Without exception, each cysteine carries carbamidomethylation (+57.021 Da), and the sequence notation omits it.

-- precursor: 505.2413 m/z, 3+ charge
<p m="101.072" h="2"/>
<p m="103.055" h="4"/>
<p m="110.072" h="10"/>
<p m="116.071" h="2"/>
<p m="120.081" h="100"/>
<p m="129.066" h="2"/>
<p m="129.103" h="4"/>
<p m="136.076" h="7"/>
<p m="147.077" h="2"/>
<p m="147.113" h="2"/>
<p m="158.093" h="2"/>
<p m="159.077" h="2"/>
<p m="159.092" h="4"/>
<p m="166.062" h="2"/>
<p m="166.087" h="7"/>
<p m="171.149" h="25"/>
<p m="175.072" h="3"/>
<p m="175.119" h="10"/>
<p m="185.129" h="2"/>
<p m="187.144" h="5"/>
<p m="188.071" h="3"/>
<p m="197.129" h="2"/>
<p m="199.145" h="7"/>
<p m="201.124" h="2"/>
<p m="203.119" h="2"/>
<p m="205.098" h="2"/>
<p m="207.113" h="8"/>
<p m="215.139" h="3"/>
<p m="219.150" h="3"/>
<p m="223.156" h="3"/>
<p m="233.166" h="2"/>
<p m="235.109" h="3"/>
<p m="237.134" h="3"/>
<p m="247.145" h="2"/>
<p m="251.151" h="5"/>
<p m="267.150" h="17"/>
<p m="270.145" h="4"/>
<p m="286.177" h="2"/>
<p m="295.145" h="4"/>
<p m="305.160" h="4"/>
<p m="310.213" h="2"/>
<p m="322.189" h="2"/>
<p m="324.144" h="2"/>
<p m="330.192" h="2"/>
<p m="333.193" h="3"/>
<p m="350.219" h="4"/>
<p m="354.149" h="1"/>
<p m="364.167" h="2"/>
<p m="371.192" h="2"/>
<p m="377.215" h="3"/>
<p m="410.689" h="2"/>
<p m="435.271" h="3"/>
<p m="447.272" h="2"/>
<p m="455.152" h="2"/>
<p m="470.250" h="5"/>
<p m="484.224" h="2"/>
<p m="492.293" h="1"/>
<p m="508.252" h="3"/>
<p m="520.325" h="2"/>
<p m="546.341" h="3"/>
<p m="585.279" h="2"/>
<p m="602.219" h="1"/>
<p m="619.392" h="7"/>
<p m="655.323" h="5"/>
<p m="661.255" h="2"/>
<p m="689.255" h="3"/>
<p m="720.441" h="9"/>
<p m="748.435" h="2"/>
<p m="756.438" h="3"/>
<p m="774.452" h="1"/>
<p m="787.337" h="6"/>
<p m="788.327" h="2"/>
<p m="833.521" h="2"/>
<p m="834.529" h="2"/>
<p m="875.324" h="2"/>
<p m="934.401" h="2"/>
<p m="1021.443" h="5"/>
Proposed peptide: VVFFSFSDDHWK
Confidence in the match: confident
Mods: none
Error: -1.1 ppm
Matched intensity: 57%
Cleavages seen: 8 of 11
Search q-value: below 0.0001
Neutral mass: 1512.702 Da
Residues whose order the peaks leave open: S7-D8
Peak annotations:
147.113	y(1)+
333.193	y(2)+
470.250	y(3)+
585.279	y(4)+
787.337	y(6)+
934.401	y(7)+
1021.443	y(8)+
199.145	b(2)+
129.103	y(1)-H2O+
171.149	a(2)+
207.113	int FS-CO
219.150	int VF-CO
235.109	int FS
247.145	int VF
267.150	int FF-CO
295.145	int FF
324.144	int HW
455.152	int SDDH
110.072	H immonium
120.081	F immonium
159.092	W immonium

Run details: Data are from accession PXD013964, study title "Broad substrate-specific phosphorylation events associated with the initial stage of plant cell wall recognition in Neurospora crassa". Source species: Neurospora crassa. Experimental condition: strain: FGSC 2489; genotype: wild type; medium: Vogel's salts, pre-grown on 2% sucrose; treatment: D-galacturonic acid + L-rhamnose; dose: 1 mM each; time: 2 minute. Proteins were digested with trypsin. Spectra from Q Exactive.